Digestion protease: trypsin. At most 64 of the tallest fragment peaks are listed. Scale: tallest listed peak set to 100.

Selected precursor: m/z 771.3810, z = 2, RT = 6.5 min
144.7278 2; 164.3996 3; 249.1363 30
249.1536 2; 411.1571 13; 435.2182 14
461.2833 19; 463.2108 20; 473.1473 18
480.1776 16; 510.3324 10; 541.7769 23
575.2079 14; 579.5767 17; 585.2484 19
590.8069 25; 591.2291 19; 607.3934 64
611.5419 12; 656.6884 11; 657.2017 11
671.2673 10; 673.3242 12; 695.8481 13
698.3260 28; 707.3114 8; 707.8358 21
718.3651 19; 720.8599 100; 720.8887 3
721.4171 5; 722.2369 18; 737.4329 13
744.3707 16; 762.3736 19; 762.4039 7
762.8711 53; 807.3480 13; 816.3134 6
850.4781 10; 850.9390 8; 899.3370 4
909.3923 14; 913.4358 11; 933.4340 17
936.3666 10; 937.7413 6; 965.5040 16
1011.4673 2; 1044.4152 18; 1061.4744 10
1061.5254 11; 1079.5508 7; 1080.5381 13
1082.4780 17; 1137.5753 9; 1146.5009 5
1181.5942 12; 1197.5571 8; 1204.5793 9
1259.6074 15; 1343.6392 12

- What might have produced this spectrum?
  TPYTNDNEPILHK
How sure: confident

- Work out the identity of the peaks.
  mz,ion
510.3324,y(4)
607.3934,y(5)
850.4781,y(7)
965.5040,y(8)
1079.5508,y(9)
590.8069,y(10)²⁺
1343.6392,y(11)
720.8599,y(12)²⁺
463.2108,b(4)
698.3260,b(12)²⁺
1061.5254,y(9)-H2O
762.3736,parent-H2O²⁺
762.8711,parent-NH3²⁺
461.2833,internal PILH

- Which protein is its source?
  Kelch domain-containing protein (PBK173_000392400, A0A122IQI6), residues 2493 to 2505; the same sequence is also encoded elsewhere (other genes: 3).

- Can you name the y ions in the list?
  y4, y5, y7, y8, y9, y10, y11 and y12.